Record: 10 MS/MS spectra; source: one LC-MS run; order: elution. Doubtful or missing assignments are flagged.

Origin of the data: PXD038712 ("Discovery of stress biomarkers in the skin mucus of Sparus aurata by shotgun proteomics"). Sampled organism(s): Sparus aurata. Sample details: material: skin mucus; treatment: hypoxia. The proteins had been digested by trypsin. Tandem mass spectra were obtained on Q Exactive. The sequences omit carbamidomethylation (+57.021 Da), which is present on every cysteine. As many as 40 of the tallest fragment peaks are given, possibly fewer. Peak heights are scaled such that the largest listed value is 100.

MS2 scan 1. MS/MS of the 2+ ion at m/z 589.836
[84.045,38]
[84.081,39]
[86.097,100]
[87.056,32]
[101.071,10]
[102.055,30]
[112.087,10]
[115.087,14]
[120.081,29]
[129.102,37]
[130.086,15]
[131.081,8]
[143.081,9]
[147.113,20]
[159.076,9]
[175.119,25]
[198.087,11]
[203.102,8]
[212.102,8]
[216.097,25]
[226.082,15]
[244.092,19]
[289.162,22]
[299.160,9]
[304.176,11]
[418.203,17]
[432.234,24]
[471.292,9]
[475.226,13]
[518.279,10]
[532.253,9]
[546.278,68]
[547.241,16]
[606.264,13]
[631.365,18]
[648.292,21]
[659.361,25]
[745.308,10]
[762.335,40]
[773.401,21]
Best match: unassigned
Neutral mass: 1177.657 Da
Seems to contain ions of: RFQNINTENTEENR (3+), giving y1 175.12, y2 289.16, b2 304.18, y3 418.20, b3 432.23, b4 546.28, y5 648.29, b5 659.36, y6 762.34, b6 773.40

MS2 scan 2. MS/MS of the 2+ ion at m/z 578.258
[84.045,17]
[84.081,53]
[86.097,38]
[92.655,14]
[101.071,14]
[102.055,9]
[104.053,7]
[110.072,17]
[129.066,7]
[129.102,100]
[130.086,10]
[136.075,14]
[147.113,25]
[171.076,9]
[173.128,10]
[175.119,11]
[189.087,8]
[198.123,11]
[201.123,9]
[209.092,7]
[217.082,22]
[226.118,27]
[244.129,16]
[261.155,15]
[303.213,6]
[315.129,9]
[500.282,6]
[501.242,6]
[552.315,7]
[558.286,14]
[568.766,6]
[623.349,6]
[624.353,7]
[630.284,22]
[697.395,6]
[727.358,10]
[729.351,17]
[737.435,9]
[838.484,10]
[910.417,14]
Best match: not identified
Neutral mass: 1154.501 Da

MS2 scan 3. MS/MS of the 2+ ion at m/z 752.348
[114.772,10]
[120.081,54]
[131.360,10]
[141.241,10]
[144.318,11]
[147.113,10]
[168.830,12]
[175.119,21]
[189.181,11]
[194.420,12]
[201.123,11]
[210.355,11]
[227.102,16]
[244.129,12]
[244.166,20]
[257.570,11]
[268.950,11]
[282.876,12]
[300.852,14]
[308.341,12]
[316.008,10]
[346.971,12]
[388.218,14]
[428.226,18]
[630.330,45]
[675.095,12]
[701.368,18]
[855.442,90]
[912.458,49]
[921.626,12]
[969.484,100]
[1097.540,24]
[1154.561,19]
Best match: unassigned
Neutral mass: 1502.681 Da

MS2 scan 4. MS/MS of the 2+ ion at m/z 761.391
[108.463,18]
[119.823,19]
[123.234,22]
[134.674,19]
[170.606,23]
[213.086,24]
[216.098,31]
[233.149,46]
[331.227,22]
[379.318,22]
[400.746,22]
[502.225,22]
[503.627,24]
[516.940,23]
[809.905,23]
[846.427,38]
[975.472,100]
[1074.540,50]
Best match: no reliable match
Neutral mass: 1520.767 Da

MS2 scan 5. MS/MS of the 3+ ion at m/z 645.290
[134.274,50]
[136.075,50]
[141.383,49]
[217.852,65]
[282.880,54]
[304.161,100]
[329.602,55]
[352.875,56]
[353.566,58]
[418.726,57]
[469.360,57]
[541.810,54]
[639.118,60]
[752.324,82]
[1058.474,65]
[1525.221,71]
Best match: unknown
Neutral mass: 1932.848 Da

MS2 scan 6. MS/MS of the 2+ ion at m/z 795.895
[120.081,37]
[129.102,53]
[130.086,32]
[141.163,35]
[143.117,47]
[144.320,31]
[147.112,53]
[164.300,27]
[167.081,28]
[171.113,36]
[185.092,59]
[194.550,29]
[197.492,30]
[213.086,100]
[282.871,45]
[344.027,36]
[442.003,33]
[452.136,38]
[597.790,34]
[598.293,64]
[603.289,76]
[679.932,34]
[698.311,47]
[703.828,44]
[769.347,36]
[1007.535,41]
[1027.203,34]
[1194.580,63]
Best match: none found
Neutral mass: 1589.775 Da

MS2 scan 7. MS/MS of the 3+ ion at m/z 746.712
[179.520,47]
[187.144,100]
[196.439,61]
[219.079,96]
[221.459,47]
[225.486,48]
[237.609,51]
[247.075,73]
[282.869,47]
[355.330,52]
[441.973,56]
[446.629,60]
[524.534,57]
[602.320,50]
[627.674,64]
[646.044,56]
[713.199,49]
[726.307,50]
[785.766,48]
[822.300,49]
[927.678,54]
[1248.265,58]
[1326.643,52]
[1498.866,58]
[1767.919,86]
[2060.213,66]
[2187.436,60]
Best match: no confident match
Neutral mass: 2237.114 Da

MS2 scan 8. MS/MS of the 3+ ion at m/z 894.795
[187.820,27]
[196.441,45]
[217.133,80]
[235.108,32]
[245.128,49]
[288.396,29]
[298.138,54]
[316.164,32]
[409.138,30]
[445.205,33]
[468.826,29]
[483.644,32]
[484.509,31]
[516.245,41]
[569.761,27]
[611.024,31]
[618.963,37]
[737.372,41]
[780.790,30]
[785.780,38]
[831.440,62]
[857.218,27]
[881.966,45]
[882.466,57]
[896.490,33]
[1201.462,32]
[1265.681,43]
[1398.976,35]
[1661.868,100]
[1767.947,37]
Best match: no confident match
Neutral mass: 2681.363 Da

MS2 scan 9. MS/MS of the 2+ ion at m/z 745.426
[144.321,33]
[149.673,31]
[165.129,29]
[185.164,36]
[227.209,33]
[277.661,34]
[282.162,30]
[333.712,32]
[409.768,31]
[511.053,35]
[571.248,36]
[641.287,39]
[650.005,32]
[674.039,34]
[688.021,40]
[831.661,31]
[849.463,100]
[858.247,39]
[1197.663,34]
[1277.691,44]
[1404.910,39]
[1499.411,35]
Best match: IVVSELPMISFVR
How sure: 0.55
Next best: something else (0.45)
Neutral mass: 1488.837 Da
Explained peaks:
185.16 → a2
849.46 → y7
1277.69 → y11

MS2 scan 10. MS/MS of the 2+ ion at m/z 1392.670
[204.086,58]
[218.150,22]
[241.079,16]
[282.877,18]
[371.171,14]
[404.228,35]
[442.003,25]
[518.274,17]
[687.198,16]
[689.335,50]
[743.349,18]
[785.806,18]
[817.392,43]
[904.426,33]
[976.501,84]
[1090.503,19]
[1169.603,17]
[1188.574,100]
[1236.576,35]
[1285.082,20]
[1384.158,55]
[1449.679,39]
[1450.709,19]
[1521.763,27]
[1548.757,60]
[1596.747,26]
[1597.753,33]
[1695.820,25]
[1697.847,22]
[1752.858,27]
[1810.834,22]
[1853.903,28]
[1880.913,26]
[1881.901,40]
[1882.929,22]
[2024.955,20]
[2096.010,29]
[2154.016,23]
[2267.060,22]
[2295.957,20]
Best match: unassigned
Neutral mass: 2783.325 Da